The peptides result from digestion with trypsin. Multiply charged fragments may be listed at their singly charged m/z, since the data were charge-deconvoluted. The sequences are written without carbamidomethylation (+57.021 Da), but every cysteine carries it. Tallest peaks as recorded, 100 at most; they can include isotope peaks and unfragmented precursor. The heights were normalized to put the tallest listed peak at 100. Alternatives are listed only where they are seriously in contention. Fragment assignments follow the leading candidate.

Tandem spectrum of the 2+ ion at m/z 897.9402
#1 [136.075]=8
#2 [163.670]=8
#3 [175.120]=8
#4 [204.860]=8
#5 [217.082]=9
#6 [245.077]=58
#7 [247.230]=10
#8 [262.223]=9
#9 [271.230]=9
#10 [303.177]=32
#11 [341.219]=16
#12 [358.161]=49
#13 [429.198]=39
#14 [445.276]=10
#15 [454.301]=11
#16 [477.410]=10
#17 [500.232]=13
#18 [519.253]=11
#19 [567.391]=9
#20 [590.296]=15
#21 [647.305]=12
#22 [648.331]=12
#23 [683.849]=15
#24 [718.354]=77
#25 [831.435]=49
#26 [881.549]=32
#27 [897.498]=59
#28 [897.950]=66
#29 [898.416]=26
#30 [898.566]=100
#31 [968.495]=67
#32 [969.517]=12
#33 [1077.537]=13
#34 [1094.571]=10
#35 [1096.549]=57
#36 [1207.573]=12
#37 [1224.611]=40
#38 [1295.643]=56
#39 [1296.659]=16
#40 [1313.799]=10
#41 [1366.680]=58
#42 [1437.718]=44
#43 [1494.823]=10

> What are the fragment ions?
y1 at 175.120, y2 at 303.177, y4 at 519.253, y5 at 590.296, y6 at 718.354, y7 at 831.435, y8 at 968.495, y9 at 1096.549, y10 at 1224.611, y11 at 1295.643, y11^2 at 648.331, y12 at 1366.680, y12^2 at 683.849, y13 at 1437.718, b2 at 245.077, b3 at 358.161, b4 at 429.198, b5 at 500.232, b10 at 1077.537, y10-NH3 at 1207.573, a2 at 217.082

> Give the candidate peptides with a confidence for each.
DELAAAQQHLQASEQR, probability 0.99

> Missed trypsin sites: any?
No missed cleavages.

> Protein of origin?
Kinesin light chain (LOC118267466, A0A9R0DNA2, Spodoptera frugiperda), residues 116 to 131 (not unique: other genes encoding it, 2).

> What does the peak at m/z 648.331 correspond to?
It is y11^2 at m/z 648.331: the last 11 residues (AQQHLQASEQR), charge 2+.

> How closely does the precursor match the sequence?
Compared with the calculated m/z (897.9401), the error amounts to +0.1 ppm.